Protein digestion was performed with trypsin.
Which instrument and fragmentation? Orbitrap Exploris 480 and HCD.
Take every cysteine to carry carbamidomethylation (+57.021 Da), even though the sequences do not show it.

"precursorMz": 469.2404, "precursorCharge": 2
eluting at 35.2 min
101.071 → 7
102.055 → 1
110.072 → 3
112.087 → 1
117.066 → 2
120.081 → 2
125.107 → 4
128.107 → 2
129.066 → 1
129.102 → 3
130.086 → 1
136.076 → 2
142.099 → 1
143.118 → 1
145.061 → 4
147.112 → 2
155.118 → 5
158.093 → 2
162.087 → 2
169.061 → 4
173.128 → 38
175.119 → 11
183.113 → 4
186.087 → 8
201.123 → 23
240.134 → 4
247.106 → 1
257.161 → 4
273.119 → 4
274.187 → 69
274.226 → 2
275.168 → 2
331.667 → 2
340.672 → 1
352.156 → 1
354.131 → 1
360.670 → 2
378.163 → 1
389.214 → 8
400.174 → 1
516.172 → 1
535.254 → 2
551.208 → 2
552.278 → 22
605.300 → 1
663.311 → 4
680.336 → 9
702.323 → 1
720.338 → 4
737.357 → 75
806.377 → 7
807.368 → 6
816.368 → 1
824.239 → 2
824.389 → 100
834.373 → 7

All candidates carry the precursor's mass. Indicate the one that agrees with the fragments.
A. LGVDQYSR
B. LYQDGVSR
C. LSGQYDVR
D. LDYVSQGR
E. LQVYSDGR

It's C: LSGQYDVR. b and y ions that find a matching peak: 2 for A, 2 for B, 9 for C, 2 for D and 2 for E.

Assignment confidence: 0.99
What each peak is: 824.389 = y7, 737.357 = y6, 274.187 = y2, 173.128 = a2, 201.123 = b2, 552.278 = y4, 175.119 = y1, 680.336 = y5, 389.214 = y3, 186.087 = internal GQ, 806.377 = y7-H2O, 101.071 = imm(Q), 807.368 = y7-NH3, 273.119 = internal SGQ, 240.134 = b3-H2O, 720.338 = y6-NH3, 663.311 = y5-NH3, 145.061 = internal SG, 183.113 = b2-H2O, 257.161 = y2-NH3, 136.076 = imm(Y), 360.670 = y6-NH3++, 331.667 = y5-H2O++, 535.254 = y4-NH3, 117.066 = internal SG-CO, 158.093 = y1-NH3, 340.672 = y5++, 112.087 = imm(R-NH3), 378.163 = internal YDV